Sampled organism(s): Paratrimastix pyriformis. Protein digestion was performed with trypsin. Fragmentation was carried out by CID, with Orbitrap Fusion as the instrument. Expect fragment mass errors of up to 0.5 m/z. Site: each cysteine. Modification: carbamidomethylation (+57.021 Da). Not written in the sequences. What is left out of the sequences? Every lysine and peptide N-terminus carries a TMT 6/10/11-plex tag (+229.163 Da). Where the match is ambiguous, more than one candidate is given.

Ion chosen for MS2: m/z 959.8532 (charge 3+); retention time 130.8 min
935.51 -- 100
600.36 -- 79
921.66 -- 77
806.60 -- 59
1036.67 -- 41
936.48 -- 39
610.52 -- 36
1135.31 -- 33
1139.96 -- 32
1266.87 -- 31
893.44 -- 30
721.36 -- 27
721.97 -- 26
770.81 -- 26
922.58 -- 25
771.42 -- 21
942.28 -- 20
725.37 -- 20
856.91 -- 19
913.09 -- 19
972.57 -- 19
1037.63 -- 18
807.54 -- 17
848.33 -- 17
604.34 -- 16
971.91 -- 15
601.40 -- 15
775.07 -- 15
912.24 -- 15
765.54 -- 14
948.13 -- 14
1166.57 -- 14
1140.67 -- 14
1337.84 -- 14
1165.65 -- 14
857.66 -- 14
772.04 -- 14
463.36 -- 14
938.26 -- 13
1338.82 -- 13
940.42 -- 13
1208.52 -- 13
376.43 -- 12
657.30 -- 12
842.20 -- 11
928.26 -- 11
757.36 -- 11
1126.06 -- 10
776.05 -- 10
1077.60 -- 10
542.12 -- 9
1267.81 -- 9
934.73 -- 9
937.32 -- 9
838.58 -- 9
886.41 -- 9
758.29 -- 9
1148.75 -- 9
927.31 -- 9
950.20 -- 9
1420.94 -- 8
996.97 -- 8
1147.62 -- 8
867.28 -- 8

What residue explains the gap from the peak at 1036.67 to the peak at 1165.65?
Gap: 128.98 | Match: glutamate (E) | Residue mass: 129.04

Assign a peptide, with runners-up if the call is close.
RVDPSQIGMVEVATETPIDFSK
Estimated confidence: 99%

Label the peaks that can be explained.
y6: 935.51
b3: 600.36
b15^2+: 921.66
b13^2+: 806.60
y7: 1036.67
y6 iso1: 936.48
y3: 610.52
y19^2+: 1139.96
y9: 1266.87
b11^2+: 721.36
b12^2+: 770.81
y4: 725.37
b14^2+: 856.91
y7 iso1: 1037.63
b16^2+: 971.91
b3 iso1: 601.40
y10: 1337.84
y8: 1165.65
y2: 463.36
y10 iso1: 1338.82
b20^2+: 1208.52
y1: 376.43
b8^2+: 542.12
y9 iso1: 1267.81
y5: 838.58
y15^2+: 927.31
y8-H2O: 1147.62

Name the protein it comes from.
Narbonolide/10-deoxymethynolide synthase PikA1 (PAPYR_8948, A0ABQ8U9J5), residues 7342 to 7363.